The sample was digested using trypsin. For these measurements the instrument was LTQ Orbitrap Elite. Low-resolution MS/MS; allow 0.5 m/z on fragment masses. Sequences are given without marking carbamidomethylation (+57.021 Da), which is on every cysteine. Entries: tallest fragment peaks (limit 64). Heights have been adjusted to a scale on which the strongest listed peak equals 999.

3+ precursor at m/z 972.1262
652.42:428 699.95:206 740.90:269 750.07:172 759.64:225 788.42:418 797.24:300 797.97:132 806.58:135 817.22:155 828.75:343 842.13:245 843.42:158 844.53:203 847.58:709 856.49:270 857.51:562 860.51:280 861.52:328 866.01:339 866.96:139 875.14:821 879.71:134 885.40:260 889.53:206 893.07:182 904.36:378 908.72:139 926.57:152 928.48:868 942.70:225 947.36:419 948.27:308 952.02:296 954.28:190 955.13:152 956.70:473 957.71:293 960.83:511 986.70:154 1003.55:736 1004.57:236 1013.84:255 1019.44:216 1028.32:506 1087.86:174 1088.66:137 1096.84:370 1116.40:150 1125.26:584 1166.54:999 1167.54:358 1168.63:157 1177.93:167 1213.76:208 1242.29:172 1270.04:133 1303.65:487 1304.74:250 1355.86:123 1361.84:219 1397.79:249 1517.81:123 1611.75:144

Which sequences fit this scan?
GFGLGPHGHSPTHDTIHYNTLNAEGER
Match probability: 99%

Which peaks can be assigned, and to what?
1166.54 y10, 875.14 b17++, 1003.55 y9, 847.58 y23+++, 1125.26 y20++, 1028.32 y18++, 1303.65 y11, 956.70 b18++, 652.42 y11++, 788.42 y7, 904.36 y25+++, 1096.84 y19++, 1167.54 y10 isotope, 828.75 y22+++, 866.01 b17-H2O++, 860.51 b9, 740.90 b15-H2O++, 885.40 y15++ or y24+++, 1013.84 b19++, 1304.74 y11 isotope, 1397.79 b14, 1004.57 y9 isotope, 759.64 y13++, 1361.84 b26-H2O++, 889.53 y8, 1242.29 y22++, 750.07 b15++, 1177.93 b22++, 817.22 y14++, 1611.75 b16, 806.58 b16++, 1517.81 y13, 1355.86 y25++

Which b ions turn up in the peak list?
b9, b14, b15, b16, b17, b18, b19 and b22.

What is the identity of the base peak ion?
At m/z 1166.54 the ion is y10, which denotes the last 10 residues (YNTLNAEGER), charge 1+.

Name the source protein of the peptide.
Uncharacterized protein (Tb08.5H5.480, Q57UJ2), residues 1030 to 1056.

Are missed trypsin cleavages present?
Missed sites: 0.